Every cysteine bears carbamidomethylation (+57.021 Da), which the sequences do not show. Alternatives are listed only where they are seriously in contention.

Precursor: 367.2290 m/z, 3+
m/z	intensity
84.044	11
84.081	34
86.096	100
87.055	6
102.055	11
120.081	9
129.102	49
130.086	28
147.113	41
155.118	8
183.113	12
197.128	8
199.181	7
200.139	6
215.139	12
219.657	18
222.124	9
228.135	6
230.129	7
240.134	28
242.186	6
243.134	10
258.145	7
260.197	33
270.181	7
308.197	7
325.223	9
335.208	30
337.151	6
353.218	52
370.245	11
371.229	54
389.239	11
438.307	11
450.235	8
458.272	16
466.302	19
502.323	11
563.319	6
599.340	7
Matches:
1. EKLINIELK | near certain
Elemental formula: C50H90N12O15; Theoretical neutral mass: 1098.6649 Da; Mass error: +0.3 ppm; Share of listed intensity explained: 74%; Bond coverage: 6 of 8; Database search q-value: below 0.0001; Source protein: 60S ribosomal protein L7a (RPL7A, A0A125YW75)
Fragment matches: 147.113 [y1], 260.197 [y2], 389.239 [y3], 502.323 [y4], 258.145 [b2], 371.229 [b3], 129.102 [y1-H2O], 130.086 [y1-NH3], 242.186 [y2-H2O], 599.340 [y5-NH3], 240.134 [b2-H2O], 353.218 [b3-H2O], 466.302 [b4-H2O], 102.055 [a1], 200.139 [int. IN-CO], 215.139 [int. IE-CO], 228.135 [int. IN], 243.134 [int. IE], 84.044 [imm(E-H2O)], 84.081 [imm(K-NH3)], 86.096 [imm(L/I)], 87.055 [imm(N)]

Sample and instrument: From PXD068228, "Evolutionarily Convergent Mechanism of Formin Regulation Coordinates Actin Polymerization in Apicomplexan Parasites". The sample originates from Toxoplasma gondii ME49. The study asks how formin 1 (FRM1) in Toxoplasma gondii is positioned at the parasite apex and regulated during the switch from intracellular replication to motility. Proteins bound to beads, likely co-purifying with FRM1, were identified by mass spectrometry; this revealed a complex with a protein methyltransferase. Conditions of this sample: strain: ME49; extract: in-gel tryptic digest. The sample was digested using trypsin. Which instrument? Orbitrap Eclipse.